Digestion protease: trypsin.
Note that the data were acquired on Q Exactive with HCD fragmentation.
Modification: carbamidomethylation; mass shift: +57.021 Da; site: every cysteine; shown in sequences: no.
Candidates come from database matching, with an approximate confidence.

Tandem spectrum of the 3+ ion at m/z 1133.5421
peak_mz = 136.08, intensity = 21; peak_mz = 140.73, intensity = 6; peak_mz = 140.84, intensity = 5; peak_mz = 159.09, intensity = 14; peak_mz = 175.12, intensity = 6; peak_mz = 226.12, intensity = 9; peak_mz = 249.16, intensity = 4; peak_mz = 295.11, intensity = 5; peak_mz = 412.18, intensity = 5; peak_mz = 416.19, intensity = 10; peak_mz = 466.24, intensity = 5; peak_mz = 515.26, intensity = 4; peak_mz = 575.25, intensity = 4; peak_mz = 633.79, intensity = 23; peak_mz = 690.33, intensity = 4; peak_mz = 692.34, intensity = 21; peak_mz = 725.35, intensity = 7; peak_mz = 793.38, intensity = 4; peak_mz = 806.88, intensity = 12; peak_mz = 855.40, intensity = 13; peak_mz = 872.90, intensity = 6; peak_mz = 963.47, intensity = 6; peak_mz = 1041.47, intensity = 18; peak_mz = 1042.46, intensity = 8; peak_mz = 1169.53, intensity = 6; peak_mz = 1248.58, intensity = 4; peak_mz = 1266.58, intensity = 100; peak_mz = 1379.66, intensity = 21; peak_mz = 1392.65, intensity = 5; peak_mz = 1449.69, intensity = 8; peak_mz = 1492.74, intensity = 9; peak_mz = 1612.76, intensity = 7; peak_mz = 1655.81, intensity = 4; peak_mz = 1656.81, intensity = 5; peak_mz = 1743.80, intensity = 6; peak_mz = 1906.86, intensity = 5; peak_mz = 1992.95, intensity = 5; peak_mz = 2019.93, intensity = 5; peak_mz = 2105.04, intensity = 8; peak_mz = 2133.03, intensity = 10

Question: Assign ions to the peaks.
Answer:
175.12	y1
466.24	y3
692.34	y5
855.40	y6
1041.47	y8
1169.53	y9
1266.58	y10
633.79	y10++
1379.66	y11
690.33	y11++
1492.74	y12
1655.81	y13
416.19	b4
515.26	b5
963.47	b8
1449.69	b13
725.35	b13++
1612.76	b14
806.88	b14++
1743.80	b15
1906.86	b16
2019.93	b17
2133.03	b18
2105.04	a18
226.12	internal PQ
295.11	internal YM
412.18	internal PQGE
575.25	internal PQGEY
136.08	Y immonium
159.09	W immonium
1656.81	y13 iso1

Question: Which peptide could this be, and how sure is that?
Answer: GTWAVYERPNFAGYMYILPQGEYPEYQR (near certain, 99%)